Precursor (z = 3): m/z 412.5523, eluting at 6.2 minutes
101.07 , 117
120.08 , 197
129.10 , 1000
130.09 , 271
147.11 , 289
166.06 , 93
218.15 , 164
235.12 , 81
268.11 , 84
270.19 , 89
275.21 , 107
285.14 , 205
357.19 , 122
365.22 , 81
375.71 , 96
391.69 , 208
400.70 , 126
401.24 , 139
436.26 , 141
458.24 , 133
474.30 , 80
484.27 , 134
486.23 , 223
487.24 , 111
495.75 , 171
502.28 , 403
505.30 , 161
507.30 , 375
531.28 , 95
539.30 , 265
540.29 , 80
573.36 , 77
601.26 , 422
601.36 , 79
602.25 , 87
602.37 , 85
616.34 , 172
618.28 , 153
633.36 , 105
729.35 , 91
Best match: RAEEDKAAFAK (very strong)
Mods: none
Theoretical neutral mass: 1234.6306 Da
Error: +3.6 ppm
Matched intensity: 57%
Bonds covered: 8 of 10
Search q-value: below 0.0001
Observed mass: 1234.635 Da
Peaks accounted for: 129.10 -> y1-H2O | 601.26 -> b5 | 507.30 -> y5 | 147.11 -> y1 | 130.09 -> y1-NH3 | 486.23 -> b4 | 391.69 -> b7-H2O(2+) | 120.08 -> Imm-F | 495.75 -> y9-H2O(2+) | 218.15 -> y2 | 436.26 -> y4 | 400.70 -> b7(2+) | 357.19 -> b3 | 375.71 -> y7(2+) | 531.28 -> y10-H2O(2+) | 729.35 -> b6 | 365.22 -> y3

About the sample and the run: Sample conditions: material: cells; genotype: wild type; treatment: electron donor: ethanol; dose: 20 mM; medium: sulfate basal medium with cobalt and vitamin B12; time: mid-exponential phase. Proteolysis: trypsin. Instrument: Orbitrap Exploris 480, HCD.